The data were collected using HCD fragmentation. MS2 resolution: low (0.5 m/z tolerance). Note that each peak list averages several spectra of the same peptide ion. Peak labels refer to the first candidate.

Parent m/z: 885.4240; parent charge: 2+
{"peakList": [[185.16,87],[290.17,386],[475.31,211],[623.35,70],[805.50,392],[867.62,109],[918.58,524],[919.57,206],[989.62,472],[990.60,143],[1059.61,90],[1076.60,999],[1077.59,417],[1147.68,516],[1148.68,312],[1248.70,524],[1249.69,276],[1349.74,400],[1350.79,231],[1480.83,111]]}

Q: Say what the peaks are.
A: y5 at 475.31; y8 at 805.50; y9 at 918.58; y10 at 989.62; y11 at 1076.60; y12 at 1147.68; y13 at 1248.70; y14 at 1349.74; y15 at 1480.83; b3 at 290.17; b6 at 623.35; y11-NH3 at 1059.61; y9 isotope at 919.57; y10 isotope at 990.60; y11 isotope at 1077.59; y12 isotope at 1148.68; y13 isotope at 1249.69; y14 isotope at 1350.79

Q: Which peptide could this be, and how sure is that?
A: SAMMTTASALDNTGASIK (99%)

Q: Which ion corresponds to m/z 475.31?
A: Ion y5 is the peak at m/z 475.31: the last 5 residues (GASIK), charge 1+.

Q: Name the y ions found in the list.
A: y5, y8, y9, y10, y11, y12, y13, y14 and y15.